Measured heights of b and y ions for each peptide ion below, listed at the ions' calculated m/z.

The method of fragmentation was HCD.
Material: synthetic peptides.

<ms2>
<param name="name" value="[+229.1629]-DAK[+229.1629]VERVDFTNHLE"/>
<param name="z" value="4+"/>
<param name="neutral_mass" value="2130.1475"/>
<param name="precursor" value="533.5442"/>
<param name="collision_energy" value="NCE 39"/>
<mz>148.060 261.145 345.197 386.573 387.250 398.203 436.784 457.938 501.305 506.961 540.643 572.647 578.658 624.344 628.890 686.403 759.938 810.461 858.468 867.483</mz>
<intensity>1100 1100 1000 500 700 200 700 5000 900 500 1400 1000 10000 400 100 1100 200 300 200 2000</intensity>
<assignment>"y1" "y2" "b1" "b6³⁺" "b3²⁺" "y3" "b4²⁺" "b8³⁺" "b5²⁺" "b9³⁺" "b10³⁺" "y12³⁺" "b11³⁺" "b12³⁺" "b7²⁺" "b8²⁺" "b9²⁺" "b10²⁺" "y12²⁺" "b11²⁺"</assignment>
</ms2>

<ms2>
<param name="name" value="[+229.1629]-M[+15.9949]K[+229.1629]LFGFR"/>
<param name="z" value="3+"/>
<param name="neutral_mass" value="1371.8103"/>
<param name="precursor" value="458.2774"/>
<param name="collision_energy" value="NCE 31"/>
<mz>175.119 322.187 367.735 377.206 379.209 424.277 498.813 526.322 599.857 639.361</mz>
<intensity>10000 300 1000 500 1100 1700 7700 6299 2700 1801</intensity>
<assignment>"y1" "y2" "b2²⁺" "b1" "y3" "b3²⁺" "y6²⁺" "b5²⁺" "b6²⁺" "y5"</assignment>
</ms2>

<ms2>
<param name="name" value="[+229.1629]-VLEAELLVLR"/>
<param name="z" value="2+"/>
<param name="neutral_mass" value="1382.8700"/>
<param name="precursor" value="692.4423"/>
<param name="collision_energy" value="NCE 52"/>
<mz>175.119 288.203 329.239 387.271 442.323 500.355 571.365 613.440 642.402 742.482 771.445 813.519 884.529 942.562 1055.646</mz>
<intensity>8799 1400 6001 600 3301 600 7500 1200 6201 200 10000 700 1700 200 300</intensity>
<assignment>"y1" "y2" "b1" "y3" "b2" "y4" "b3" "y5" "b4" "y6" "b5" "y7" "b6" "y8" "y9"</assignment>
</ms2>

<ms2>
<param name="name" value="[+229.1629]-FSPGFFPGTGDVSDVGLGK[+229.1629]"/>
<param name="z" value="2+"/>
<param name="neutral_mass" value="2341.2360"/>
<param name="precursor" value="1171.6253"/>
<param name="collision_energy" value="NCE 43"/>
<mz>376.276 377.239 433.297 464.271 546.381 561.323 603.403 618.345 702.471 765.413 817.498 904.530 912.482 1003.599 1118.625 1175.647 1276.695 1333.716 1339.652 1430.769</mz>
<intensity>2900 10000 5801 8301 1400 200 3799 3201 3101 3101 600 900 1200 700 100 300 100 200 200 400</intensity>
<assignment>"y1" "b1" "y2" "b2" "y3" "b3" "y4" "b4" "y5" "b5" "y6" "y7" "b6" "y8" "y9" "y10" "y11" "y12" "b11" "y13"</assignment>
</ms2>

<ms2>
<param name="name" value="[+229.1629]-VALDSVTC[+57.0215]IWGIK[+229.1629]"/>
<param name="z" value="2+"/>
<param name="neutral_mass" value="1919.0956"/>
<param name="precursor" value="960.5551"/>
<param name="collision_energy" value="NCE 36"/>
<mz>329.239 376.276 400.276 489.360 503.291 513.360 546.381 628.387 715.419 732.461 814.487 845.545 915.535 1005.575 1075.566 1106.623 1188.650 1205.691 1292.723 1374.729 1407.750 1431.750 1520.834 1544.834 1591.872</mz>
<intensity>6699 9502 6602 2400 100 3101 7998 10000 4399 7500 3201 1801 2100 1600 3101 2800 2600 600 2400 900 1300 1300 700 600 1300</intensity>
<assignment>"b1" "y1" "b2" "y2" "y6²⁺" "b3" "y3" "b4" "b5" "y4" "b6" "y5" "b7" "y6" "b8" "y7" "b9" "y8" "y9" "b10" "y10" "b11" "y11" "b12" "y12"</assignment>
</ms2>

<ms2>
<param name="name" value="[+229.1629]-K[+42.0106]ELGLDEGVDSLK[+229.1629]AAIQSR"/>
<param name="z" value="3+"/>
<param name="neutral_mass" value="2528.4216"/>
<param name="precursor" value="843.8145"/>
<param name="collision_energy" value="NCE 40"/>
<mz>175.119 262.151 390.210 400.276 503.294 529.318 558.359 574.331 601.875 642.402 645.368 659.388 699.424 737.433 801.954 812.508 927.535 943.038 944.521 978.556 1001.063 1014.075 1056.578 1113.599 1202.742 1317.769 1327.694</mz>
<intensity>4199 1600 1600 7500 1100 10000 1600 1899 8398 4500 3000 900 4500 1000 3201 2500 7100 800 1100 1200 1400 1100 1600 1500 2300 2000 2300</intensity>
<assignment>"y1" "y2" "y3" "b1" "y4" "b2" "y8²⁺" "y5" "y9²⁺" "b3" "y6" "y10²⁺" "b4" "y12²⁺" "y13²⁺" "b5" "b6" "b13²⁺" "y16²⁺" "b14²⁺" "y17²⁺" "b15²⁺" "b7" "b8" "y9" "y10" "b10"</assignment>
</ms2>